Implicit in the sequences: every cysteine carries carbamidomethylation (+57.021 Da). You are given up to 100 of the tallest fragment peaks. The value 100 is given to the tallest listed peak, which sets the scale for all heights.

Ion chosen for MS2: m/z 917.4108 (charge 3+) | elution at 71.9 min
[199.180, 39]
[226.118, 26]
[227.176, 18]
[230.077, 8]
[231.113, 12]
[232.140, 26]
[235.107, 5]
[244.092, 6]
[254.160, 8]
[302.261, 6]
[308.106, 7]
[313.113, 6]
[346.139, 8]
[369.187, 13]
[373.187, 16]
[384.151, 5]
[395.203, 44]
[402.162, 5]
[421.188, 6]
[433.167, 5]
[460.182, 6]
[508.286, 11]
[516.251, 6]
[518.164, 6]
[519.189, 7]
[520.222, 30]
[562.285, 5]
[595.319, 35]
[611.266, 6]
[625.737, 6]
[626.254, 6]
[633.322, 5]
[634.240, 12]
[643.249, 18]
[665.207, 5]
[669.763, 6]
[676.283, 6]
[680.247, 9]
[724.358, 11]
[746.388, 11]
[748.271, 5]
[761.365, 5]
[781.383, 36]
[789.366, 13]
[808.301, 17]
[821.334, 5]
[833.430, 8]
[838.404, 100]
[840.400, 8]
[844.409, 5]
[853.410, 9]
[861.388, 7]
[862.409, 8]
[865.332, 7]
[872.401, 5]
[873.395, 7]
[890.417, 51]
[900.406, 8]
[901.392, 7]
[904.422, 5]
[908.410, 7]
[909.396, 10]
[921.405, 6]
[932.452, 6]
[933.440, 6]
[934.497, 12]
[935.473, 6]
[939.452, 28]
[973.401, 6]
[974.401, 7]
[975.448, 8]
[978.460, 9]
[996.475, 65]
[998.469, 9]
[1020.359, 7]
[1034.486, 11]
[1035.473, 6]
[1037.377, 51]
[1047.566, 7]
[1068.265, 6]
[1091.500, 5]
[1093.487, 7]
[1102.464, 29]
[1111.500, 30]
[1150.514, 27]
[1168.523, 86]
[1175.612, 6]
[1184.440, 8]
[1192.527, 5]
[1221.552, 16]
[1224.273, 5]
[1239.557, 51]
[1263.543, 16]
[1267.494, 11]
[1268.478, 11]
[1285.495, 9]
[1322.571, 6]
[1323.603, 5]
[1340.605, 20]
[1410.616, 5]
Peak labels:
| m/z | ion |
|---|---|
| 199.180 | a2 |
| 226.118 | internal PQ |
| 227.176 | b2 |
| 230.077 | internal GGD |
| 232.140 | y2 |
| 244.092 | internal AGD |
| 373.187 | internal PQF |
| 395.203 | y3 |
| 508.286 | y4 |
| 520.222 | internal PQFM(ox) |
| 595.319 | y5 |
| 724.358 | y6 |
| 746.388 | b6 |
| 781.383 | y7 |
| 838.404 | y8 |
| 939.452 | y9 |
| 978.460 | y10-H2O |
| 996.475 | y10 |
| 1034.486 | b8 |
| 1091.500 | b9 |
| 1093.487 | y11-H2O |
| 1111.500 | y11 |
| 1150.514 | y12-H2O |
| 1168.523 | y12 |
| 1221.552 | y13-H2O |
| 1239.557 | y13 |
| 1263.543 | b11 |
| 1340.605 | y14 |
| 1410.616 | b12 |
Top candidate: IIPQFM(ox)CQGGDFTAGDGTGGESIYGR, probability 0.99
Modified residues: oxidation on M6 | Precursor error: -0.2 ppm | Share of listed intensity explained: 56% | Backbone bonds with an ion: 18 of 25 | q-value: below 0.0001 | Protein's organism: Ectocarpus siliculosus | Precursor neutral mass: 2749.211 Da

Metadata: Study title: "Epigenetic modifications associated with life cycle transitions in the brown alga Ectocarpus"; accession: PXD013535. The origin of the sample is Ectocarpus siliculosus. The protease here was trypsin. MS2 spectra: HCD, acquired on Q Exactive HF-X.